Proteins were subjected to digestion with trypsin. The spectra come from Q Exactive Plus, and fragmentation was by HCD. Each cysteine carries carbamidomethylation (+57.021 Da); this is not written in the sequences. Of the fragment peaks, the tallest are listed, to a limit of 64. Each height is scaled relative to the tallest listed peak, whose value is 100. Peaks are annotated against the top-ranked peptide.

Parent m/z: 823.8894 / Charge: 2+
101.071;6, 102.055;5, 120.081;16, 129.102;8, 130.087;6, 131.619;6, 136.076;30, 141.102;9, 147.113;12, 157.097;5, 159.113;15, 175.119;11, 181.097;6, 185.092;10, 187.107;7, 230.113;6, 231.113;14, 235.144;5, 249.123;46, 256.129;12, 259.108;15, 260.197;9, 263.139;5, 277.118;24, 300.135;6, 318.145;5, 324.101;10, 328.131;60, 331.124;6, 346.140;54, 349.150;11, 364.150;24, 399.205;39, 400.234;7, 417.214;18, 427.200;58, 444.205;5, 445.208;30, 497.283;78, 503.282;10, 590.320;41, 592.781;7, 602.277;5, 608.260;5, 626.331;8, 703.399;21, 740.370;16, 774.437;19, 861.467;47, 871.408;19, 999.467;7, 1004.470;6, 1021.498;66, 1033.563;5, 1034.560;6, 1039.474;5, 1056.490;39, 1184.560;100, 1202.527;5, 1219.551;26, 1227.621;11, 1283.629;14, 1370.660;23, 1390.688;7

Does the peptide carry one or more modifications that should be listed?
No, nothing to report.

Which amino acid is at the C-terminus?
Lysine, K.

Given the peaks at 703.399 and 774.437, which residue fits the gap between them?
The distance between the peaks is 71.038, which fits the residue mass of alanine (A), 71.037.

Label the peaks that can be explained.
a_1 102.055
immonium F 120.081
y_1-H2O 129.102
y_1-NH3 130.087
immonium Y 136.076
y_1 147.113
internal SV-CO 159.113
internal SV 187.107
internal VY-CO 235.144
a_2 249.123
b_2-H2O 259.108
y_2 260.197
internal VY 263.139
b_2 277.118
internal YC 324.101
internal SNE 331.124
b_3-H2O 346.140
b_3 364.150
internal ISNE 444.205
b_4-H2O 445.208
y_4 503.282
y_5 590.320
y_10++ 592.781
y_6 703.399
y_7 774.437
y_8 861.467
y_9-NH3 1004.470
y_9 1021.498
y_10 1184.560
y_11 1283.629
y_12 1370.660

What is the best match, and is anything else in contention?
EFSVYCSAISNELK, 99%

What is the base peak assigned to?
For m/z 1184.560, the assignment is y_10: the last 10 residues (YCSAISNELK), charge 1+.

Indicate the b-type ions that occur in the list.
b2 and b3.